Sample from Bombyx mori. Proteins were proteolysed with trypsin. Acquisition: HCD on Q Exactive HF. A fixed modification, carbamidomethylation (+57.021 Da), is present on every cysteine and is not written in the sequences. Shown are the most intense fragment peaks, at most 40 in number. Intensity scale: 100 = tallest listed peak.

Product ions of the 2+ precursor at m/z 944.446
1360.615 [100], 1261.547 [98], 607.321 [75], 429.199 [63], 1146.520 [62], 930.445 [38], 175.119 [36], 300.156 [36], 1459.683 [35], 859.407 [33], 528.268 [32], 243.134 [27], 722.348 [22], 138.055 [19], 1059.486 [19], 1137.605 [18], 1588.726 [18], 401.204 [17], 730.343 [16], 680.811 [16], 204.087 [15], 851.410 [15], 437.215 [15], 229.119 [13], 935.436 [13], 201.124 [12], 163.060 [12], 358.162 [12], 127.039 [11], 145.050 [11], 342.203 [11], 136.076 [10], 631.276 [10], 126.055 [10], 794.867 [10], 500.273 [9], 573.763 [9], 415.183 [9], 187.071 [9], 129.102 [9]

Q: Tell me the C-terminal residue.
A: Arginine (R)

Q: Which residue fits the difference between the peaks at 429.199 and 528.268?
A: Subtraction gives 99.069, which matches the residue mass of valine (V) (99.068).

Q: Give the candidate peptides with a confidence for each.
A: ADIEVVDSEAHDGIFDR - 99%

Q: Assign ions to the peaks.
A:
175.119 → y1
187.071 → b2
201.124 → internal DI-CO
229.119 → internal DI
243.134 → internal IE
300.156 → b3
342.203 → internal IEV
358.162 → internal DIE
401.204 → a4
429.199 → b4
437.215 → y3
500.273 → a5
528.268 → b5
573.763 → y10²⁺
607.321 → y5
631.276 → y11²⁺
680.811 → y12²⁺
722.348 → y6
730.343 → y13²⁺
794.867 → y14²⁺
851.410 → y15²⁺
859.407 → y7
930.445 → y8
935.436 → prec-H2O²⁺
1059.486 → y9
1146.520 → y10
1261.547 → y11
1360.615 → y12
1459.683 → y13
1588.726 → y14